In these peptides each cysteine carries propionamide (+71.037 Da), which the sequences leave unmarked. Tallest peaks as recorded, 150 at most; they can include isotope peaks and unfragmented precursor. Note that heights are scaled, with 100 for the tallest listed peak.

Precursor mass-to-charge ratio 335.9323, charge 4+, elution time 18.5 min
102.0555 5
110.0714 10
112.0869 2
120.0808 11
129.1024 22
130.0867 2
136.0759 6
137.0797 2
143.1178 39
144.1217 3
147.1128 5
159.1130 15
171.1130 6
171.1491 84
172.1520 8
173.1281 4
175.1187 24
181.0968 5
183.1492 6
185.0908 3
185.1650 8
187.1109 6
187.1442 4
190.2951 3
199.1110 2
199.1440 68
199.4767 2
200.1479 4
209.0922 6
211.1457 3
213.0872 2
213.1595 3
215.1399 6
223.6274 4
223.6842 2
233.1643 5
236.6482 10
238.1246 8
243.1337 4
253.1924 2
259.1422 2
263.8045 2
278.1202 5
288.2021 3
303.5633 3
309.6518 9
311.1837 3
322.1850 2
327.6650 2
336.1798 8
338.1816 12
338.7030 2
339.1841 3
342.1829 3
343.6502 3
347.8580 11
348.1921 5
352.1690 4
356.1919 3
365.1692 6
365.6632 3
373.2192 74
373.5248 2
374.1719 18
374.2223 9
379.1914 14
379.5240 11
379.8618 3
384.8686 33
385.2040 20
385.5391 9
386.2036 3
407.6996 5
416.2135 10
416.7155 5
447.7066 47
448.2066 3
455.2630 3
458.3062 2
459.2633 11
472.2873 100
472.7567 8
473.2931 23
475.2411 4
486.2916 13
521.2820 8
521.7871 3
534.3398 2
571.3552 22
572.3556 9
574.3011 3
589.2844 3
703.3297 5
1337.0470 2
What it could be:
- GLEPLKNNHYR: confident
Modifications: none; Explained intensity: 20%; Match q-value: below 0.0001; Protein match: Glutamate--cysteine ligase (GCLC, A0A3Q1MN33); Position in protein: 319-329; Neutral mass: 1339.700 Da; Stretches of unproven order: G1-L2
Labelled peaks: imm E 102.0555 | imm H 110.0714 | imm R-NH3 112.0869 | imm Y 136.0759 | a2+ 143.1178 | a2+ isotope 144.1217 | b2+ 171.1130 | y1+ 175.1187 | y3++ 238.1246 | b6-NH3++ 311.1837 | y2+ 338.1816 | y2+ isotope 339.1841 | y5-NH3++ 343.6502 | y8+++ 347.8580 | y8+++ isotope 348.1921 | y5++ 352.1690 | y6-NH3++ 407.6996 | y6++ 416.2135 | y6++ isotope 416.7155 | y7++ 472.7567 | y3+ 475.2411 | y8++ 521.2820 | y8++ isotope 521.7871 | y4+ 589.2844 | y5+ 703.3297

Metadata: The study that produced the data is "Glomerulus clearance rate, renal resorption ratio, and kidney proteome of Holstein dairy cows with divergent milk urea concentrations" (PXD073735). The biological material was derived from Bos taurus. Kidney cortex and medulla powder was lysed, separated by SDS-PAGE, and each lane cut into 10 slices for in-gel trypsin digestion. Peptides were run on EASY-nLC 1200 C18 nanoLC with a Q Exactive HF Orbitrap; slice data merged per animal. The sample: strain: German Holstein; material: kidney cortex and medulla; medium: total mixed ration, 15% crude protein. The peptides result from digestion with trypsin. Data acquired on Q Exactive HF.